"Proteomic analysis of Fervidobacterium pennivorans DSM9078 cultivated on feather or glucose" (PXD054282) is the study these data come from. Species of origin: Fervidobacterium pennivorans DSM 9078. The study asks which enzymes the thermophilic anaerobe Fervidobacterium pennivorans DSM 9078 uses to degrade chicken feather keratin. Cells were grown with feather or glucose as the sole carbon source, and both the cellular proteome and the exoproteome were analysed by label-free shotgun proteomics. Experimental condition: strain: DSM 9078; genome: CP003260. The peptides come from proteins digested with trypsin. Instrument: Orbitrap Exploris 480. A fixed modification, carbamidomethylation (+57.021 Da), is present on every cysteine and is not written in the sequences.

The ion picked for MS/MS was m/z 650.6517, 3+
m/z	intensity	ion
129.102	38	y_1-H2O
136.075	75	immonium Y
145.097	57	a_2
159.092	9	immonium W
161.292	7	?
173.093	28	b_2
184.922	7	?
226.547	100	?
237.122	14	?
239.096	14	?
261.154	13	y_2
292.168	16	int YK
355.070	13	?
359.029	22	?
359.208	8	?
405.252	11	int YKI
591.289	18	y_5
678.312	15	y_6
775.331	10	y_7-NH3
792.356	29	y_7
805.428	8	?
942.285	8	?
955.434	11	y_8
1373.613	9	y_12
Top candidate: TAYKIPGYTYNSSGWNK
Confidence in the match: 0.90
Competing matches: none close
Molecular formula: C90H128N22O27; Backbone bonds with an ion: 7 of 16; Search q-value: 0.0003; Protein: Subtilisin-like serine protease (Ferpe_1165, H9UCM0); Location: 408-424; Taxon: Fervidobacterium pennivorans; Order taken from the database: T1-A2, Y3-I5, P6-T9, S13-W15, N16-K17